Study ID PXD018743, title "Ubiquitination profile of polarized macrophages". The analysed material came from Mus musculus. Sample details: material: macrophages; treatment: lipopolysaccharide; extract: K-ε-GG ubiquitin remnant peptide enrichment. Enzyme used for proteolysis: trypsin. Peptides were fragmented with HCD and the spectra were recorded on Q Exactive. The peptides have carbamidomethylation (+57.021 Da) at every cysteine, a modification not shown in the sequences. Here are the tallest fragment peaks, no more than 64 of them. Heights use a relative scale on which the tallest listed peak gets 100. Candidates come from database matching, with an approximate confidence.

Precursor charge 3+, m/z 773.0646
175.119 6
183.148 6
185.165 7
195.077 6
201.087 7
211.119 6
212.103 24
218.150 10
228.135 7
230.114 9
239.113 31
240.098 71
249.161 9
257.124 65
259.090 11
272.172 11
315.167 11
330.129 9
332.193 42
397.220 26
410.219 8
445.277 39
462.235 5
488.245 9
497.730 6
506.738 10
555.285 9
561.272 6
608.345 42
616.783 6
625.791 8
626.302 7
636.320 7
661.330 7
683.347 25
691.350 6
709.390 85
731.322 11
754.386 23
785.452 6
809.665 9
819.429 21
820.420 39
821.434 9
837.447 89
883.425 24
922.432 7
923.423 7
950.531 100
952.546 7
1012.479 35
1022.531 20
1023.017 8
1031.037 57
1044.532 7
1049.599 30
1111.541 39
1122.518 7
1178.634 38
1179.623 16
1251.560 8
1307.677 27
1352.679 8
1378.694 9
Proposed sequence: QQPGK[GG]GTQAEEVLQTYLNAK, probability 0.99
Precursor error: +0.4 ppm
Explained intensity: 76%
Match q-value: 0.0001
Protein match: Guanylate-binding protein 5 (Gbp5, Q8CFB4)
Residues: 448-467
Taxon: Mus musculus
Observed mass: 2316.172 Da
Stretches of unproven order: P3-A9, A19-K20
Interpreted peaks:
ion	m/z
internal AE	201.087
internal TQ-18	212.103
y2	218.150
internal LN	228.135
internal TQ	230.114
b2-18	239.113
b2-17	240.098
b2	257.124
internal EE	259.090
y3-17	315.167
internal AEE	330.129
y3	332.193
internal PGK[GG]	397.220
y7-18^2	410.219
y4	445.277
internal YLNA	462.235
internal PGK[GG]GT	555.285
b10-18^2	561.272
y5	608.345
b11-18^2	625.791
b5-17	636.320
internal PGK[GG]GTQ	683.347
y6	709.390
y7-18	819.429
y7-17	820.420
y7	837.447
b8-17	922.432
y8	950.531
y18-17^2	1022.531
y18^2	1031.037
y9	1049.599
b10-17	1122.518
y10	1178.634
b11-17	1251.560
y11	1307.677